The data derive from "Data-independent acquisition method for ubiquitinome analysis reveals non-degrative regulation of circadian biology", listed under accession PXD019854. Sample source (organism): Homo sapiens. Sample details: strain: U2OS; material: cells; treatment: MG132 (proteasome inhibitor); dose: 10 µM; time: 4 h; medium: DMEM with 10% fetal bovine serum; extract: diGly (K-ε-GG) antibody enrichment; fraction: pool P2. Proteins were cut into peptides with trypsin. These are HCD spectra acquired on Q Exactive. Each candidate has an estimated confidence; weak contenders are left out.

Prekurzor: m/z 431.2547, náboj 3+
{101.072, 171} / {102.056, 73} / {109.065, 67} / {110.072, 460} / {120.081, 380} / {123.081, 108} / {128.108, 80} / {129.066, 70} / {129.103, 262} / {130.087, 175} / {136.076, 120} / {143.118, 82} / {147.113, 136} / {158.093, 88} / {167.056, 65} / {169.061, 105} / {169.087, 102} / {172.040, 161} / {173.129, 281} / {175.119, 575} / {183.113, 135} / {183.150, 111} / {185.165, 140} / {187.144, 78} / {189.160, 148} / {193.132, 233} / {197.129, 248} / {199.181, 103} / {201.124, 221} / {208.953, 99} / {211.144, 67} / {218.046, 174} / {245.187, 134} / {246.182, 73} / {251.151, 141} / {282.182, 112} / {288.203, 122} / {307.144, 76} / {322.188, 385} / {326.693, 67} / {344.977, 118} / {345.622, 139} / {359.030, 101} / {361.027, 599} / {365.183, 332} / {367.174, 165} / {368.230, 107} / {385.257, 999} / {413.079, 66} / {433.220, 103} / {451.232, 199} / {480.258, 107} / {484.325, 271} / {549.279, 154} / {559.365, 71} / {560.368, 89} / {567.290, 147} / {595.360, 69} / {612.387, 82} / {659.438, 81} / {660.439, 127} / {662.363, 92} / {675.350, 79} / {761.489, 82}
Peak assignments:
  175.119 y1 +R
  288.203 y2 +L
  385.257 y3 +P
  193.132 y3(2+)
  484.325 y4 +V
  612.387 y5 +Q
  367.174 b3 +TQH
  480.258 b4 +L
  567.290 b5 +S
  158.093 y1-17
  368.230 y3-17
  595.360 y5-17
  549.279 b5-18
  662.363 b6-18
  101.072 Imm-Q
  110.072 Imm-H
Leading candidate: TQHLSLQVPLR
Est. probability: 99%
Molecular formula: C57H98N18O16
Theoretical neutral mass: 1290.7408 Da
Mass error: +1.1 ppm
Bond coverage: 8 of 10
Source protein: Bridge-like lipid transfer protein family member 1 (BLTP1, Q2LD37)
Location: 1215-1225
Protein's organism: Homo sapiens
Observed mass: 1290.742 Da
Order not shown by the fragments: T1-H3